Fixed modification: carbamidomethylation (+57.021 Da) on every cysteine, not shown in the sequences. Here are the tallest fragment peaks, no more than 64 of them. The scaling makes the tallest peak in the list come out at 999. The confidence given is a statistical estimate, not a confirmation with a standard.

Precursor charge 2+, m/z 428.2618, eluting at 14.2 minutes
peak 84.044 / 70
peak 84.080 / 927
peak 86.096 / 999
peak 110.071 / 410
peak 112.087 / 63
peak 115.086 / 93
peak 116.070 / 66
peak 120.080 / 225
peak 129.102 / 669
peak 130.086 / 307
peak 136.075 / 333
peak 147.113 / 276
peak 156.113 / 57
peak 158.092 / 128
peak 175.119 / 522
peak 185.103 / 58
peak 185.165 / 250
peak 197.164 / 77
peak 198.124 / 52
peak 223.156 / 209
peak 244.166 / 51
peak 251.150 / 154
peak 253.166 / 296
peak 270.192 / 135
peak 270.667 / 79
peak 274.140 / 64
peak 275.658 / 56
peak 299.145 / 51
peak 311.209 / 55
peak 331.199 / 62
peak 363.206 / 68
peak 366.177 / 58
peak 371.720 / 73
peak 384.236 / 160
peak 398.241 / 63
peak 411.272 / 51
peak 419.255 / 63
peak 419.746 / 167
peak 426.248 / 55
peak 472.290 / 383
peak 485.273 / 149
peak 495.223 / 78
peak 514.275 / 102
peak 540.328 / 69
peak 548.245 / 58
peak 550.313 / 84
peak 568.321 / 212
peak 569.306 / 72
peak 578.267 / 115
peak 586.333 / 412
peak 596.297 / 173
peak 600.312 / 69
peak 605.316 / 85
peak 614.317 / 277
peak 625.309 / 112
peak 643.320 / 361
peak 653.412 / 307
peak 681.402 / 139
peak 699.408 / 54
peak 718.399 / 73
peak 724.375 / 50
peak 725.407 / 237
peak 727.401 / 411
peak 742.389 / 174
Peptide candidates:
* IRNPSIR [very high]
Modifications: none
Monoisotopic mass: 854.5086 Da
Mass error: +0.5 ppm
Bond coverage: 5 of 6
Order not shown by the fragments: P4-S5
Fragment annotation:
peak 84.044 / 70 [?]
peak 84.080 / 927 [?]
peak 86.096 / 999 [Imm-L/I]
peak 110.071 / 410 [?]
peak 112.087 / 63 [Imm-R-NH3]
peak 115.086 / 93 [?]
peak 116.070 / 66 [?]
peak 120.080 / 225 [?]
peak 129.102 / 669 [?]
peak 130.086 / 307 [?]
peak 136.075 / 333 [?]
peak 147.113 / 276 [?]
peak 156.113 / 57 [?]
peak 158.092 / 128 [y1-NH3]
peak 175.119 / 522 [y1]
peak 185.103 / 58 [?]
peak 185.165 / 250 [?]
peak 197.164 / 77 [?]
peak 198.124 / 52 [?]
peak 223.156 / 209 [?]
peak 244.166 / 51 [?]
peak 251.150 / 154 [?]
peak 253.166 / 296 [b2-NH3]
peak 270.192 / 135 [b2]
peak 270.667 / 79 [?]
peak 274.140 / 64 [?]
peak 275.658 / 56 [b5-H2O++]
peak 299.145 / 51 [?]
peak 311.209 / 55 [?]
peak 331.199 / 62 [?]
peak 363.206 / 68 [y6-NH3++]
peak 366.177 / 58 [?]
peak 371.720 / 73 [y6++]
peak 384.236 / 160 [b3]
peak 398.241 / 63 [?]
peak 411.272 / 51 [?]
peak 419.255 / 63 [p-H2O++]
peak 419.746 / 167 [p-NH3++]
peak 426.248 / 55 [?]
peak 472.290 / 383 [y4]
peak 485.273 / 149 [?]
peak 495.223 / 78 [?]
peak 514.275 / 102 [?]
peak 540.328 / 69 [a5]
peak 548.245 / 58 [?]
peak 550.313 / 84 [b5-H2O]
peak 568.321 / 212 [b5]
peak 569.306 / 72 [y5-NH3]
peak 578.267 / 115 [?]
peak 586.333 / 412 [y5]
peak 596.297 / 173 [?]
peak 600.312 / 69 [?]
peak 605.316 / 85 [?]
peak 614.317 / 277 [?]
peak 625.309 / 112 [?]
peak 643.320 / 361 [?]
peak 653.412 / 307 [a6]
peak 681.402 / 139 [b6]
peak 699.408 / 54 [?]
peak 718.399 / 73 [?]
peak 724.375 / 50 [?]
peak 725.407 / 237 [y6-NH3]
peak 727.401 / 411 [?]
peak 742.389 / 174 [?]
Another precursor seems to contribute: HIDETLK [z=2] - y1 147.113, b2 251.150, b3 366.177, b4 495.223, y5 605.316, y6 718.399

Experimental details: The sample derives from Lathyrus oleraceus. Experimental condition: material: chloroplast membrane fraction; extract: sucrose gradient membrane fraction, in-gel tryptic digest. Proteolysis: trypsin. Instrument: Orbitrap Eclipse.